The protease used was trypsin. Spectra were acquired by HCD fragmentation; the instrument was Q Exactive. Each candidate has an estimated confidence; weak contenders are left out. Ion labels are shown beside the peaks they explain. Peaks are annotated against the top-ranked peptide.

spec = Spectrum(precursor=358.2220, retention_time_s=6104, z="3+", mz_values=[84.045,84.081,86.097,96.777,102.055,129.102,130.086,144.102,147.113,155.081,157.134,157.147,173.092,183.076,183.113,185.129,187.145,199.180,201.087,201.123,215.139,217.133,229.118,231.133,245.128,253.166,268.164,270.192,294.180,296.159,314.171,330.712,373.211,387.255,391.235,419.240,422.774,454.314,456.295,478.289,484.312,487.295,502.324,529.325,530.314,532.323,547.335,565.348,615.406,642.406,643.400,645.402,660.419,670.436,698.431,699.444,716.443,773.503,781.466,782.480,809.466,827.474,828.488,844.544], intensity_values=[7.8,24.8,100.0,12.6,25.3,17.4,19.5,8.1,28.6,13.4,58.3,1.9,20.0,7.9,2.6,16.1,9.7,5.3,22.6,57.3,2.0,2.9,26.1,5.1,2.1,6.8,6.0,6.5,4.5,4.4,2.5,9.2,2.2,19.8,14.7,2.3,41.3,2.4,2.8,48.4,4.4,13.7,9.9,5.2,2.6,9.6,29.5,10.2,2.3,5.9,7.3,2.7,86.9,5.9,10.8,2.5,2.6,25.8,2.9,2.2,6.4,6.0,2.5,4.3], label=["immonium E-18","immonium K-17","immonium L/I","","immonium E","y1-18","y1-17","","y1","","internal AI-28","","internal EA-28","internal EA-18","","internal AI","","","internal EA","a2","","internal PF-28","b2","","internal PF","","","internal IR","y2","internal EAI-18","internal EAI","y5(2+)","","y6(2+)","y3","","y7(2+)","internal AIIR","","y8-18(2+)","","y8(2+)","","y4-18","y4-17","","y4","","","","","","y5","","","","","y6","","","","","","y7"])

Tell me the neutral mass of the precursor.
The calculation (m/z − 1.00728) × 3 returns 1071.644 Da.

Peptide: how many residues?
A total of 9 residues.

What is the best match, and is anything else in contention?
VEAIIRPFK - confident

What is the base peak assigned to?
The peak at m/z 86.097 is immonium L/I: the immonium ion of leucine or isoleucine.

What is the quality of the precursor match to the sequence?
Since the calculated m/z is 358.2220, the error works out to +0.1 ppm.

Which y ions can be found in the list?
y1, y2, y3, y4, y5, y6, y7 and y8.

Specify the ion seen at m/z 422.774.
The peak at m/z 422.774 is the ion y7(2+), which here means the last 7 residues (AIIRPFK), charge 2+.